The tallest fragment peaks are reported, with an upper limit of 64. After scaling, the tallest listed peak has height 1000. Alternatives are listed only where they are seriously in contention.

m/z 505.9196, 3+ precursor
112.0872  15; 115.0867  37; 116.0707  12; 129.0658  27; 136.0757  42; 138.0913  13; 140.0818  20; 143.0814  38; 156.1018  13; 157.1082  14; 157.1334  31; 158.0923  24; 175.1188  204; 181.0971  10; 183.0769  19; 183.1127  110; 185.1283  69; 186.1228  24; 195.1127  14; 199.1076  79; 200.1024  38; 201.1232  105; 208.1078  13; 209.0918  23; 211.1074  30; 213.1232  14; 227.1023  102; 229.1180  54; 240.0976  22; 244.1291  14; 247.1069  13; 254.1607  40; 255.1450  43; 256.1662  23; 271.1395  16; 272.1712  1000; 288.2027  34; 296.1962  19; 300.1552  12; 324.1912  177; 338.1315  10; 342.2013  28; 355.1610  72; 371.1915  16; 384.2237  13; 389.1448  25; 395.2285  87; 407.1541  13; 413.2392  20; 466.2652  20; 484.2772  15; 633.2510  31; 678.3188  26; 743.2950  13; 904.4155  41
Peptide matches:
#1 EVLAAQPEQYDPR (prob. 0.99)
Mods: none
Chemical formula: C66H102N18O23
Calculated monoisotopic mass: 1514.7365 Da
Precursor mass error: +0.3 ppm
Explained intensity: 85%
Backbone bonds with an ion: 8 of 12
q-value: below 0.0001
Species: Priestia megaterium
Interpreted peaks: 175.1188 (y1) | 272.1712 (y2) | 678.3188 (y5) | 904.4155 (y7) | 229.1180 (b2) | 342.2013 (b3) | 413.2392 (b4) | 484.2772 (b5) | 157.1082 (y1-H2O) | 158.0923 (y1-NH3) | 254.1607 (y2-H2O) | 255.1450 (y2-NH3) | 211.1074 (b2-H2O) | 324.1912 (b3-H2O) | 395.2285 (b4-H2O) | 466.2652 (b5-H2O) | 201.1232 (a2) | 115.0867 (internal-AA-CO) | 143.0814 (internal-AA) | 157.1334 (internal-LA-CO) | 185.1283 (internal-LA) | 199.1076 (internal-PE-CO) | 200.1024 (internal-AQ) | 209.0918 (internal-PE-H2O) | 227.1023 (internal-PE) | 256.1662 (internal-LAA) | 271.1395 (internal-AAQ) | 355.1610 (internal-QPE) | 384.2237 (internal-LAAQ) | 407.1541 (internal-QYD) | 633.2510 (internal-PEQYD) | 112.0872 (imm. R-NH3) | 136.0757 (imm. Y)

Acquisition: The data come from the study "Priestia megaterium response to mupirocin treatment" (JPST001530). Organism(s): Priestia megaterium NBRC 15308 = ATCC 14581. The study examines the expression of two isoleucyl-tRNA synthetase genes (ileS1, constitutive; ileS2, stress-induced and conferring mupirocin resistance) in Priestia megaterium. Cells were grown under control conditions and with mupirocin, and their proteomes were analysed. Recorded for this sample: strain: NBRC 15308 (ATCC 14581). Cleavage enzyme: trypsin. The instrument was Q Exactive.